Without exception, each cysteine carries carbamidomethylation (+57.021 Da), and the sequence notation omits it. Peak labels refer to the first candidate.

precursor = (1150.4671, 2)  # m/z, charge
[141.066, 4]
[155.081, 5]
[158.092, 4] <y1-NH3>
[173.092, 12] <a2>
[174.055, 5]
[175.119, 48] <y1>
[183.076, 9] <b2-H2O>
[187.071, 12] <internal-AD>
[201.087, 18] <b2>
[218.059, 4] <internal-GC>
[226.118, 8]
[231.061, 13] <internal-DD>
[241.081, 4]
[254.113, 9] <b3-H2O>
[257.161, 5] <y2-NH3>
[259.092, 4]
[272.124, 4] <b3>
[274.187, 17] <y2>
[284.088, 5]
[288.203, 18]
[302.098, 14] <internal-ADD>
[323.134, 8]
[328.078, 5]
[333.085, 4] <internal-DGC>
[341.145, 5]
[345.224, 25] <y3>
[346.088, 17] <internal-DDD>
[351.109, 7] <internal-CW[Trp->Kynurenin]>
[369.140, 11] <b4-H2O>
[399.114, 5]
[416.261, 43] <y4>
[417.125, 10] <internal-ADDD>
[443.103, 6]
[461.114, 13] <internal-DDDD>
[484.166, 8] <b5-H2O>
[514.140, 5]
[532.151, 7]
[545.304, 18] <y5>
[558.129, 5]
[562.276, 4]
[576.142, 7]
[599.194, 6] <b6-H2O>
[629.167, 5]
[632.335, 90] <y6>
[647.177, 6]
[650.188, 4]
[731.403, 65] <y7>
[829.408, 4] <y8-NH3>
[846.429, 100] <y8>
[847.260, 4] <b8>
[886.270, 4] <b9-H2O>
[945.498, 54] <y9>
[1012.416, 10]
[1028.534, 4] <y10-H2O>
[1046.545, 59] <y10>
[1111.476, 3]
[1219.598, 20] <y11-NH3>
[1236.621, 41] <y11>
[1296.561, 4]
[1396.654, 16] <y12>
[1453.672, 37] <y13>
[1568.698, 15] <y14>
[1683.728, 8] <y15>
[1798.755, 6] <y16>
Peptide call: EAADDDDDGCW[Trp->Kynurenin]TVDVSEAAVR - 0.90
Mods: oxidation to kynurenine on W11
Formula: C91H138N26O42S
Calculated mass: 2298.9183 Da
Precursor error: +0.6 ppm
Explained intensity: 86%
Backbone bonds with an ion: 18 of 20
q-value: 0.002
Precursor neutral mass: 2298.920 Da
Order not fixed by the main ion series: E1-A2

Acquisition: The study's record names Spodoptera frugiperda and Trichoplusia ni. Sample details: strain: Sf21; material: cells; extract: tryptic peptides, high pH reversed-phase prefractionated; method: MaxQuant Andromeda peak list, HCD FTMS. Protease used: trypsin. Multiply charged fragments may be listed at their singly charged m/z, since the data were charge-deconvoluted.